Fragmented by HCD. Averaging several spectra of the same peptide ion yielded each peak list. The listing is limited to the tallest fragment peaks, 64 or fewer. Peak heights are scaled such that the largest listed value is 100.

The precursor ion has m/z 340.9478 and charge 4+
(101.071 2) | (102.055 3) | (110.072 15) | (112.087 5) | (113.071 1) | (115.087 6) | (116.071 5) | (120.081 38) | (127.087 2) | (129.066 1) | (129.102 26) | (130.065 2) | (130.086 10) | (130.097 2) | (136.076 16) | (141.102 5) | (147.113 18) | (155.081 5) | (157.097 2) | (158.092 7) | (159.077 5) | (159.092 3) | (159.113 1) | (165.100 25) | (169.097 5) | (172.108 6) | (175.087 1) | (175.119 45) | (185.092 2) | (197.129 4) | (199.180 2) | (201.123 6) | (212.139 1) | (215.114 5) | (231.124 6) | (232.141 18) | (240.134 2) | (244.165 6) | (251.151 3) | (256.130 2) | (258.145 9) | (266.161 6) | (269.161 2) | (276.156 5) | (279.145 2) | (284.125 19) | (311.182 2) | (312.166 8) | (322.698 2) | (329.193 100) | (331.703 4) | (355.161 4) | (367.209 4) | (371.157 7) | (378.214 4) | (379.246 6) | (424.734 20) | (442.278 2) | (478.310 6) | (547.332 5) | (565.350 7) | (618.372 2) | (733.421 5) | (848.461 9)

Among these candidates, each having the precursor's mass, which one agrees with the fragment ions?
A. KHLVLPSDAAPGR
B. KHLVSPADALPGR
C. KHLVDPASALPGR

Result: B, KHLVSPADALPGR. b and y ions matched in the spectrum: 8 for A, 13 for B and 11 for C.

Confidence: near certain, 99%
Assignments: y1 (175.119); y2 (232.141); y3 (329.193); y3++ (165.100); y4 (442.278); b2 (266.161); b3 (379.246); b3+++ (127.087); b4 (478.310); b5 (565.350); b6++ (331.703); b8 (848.461); b8++ (424.734); y1-NH3 (158.092); y2-NH3 (215.114); y3-H2O (311.182); y3-NH3 (312.166); b5-H2O (547.332); b6-H2O++ (322.698); internal PA-CO (141.102); internal PG (155.081); internal SP-CO (157.097); internal PA (169.097); internal SP (185.092); internal HL (251.151); internal SPA (256.130); internal PAD (284.125); internal PADA (355.161); internal SPAD (371.157); H immonium (110.072); R-NH3 immonium (112.087)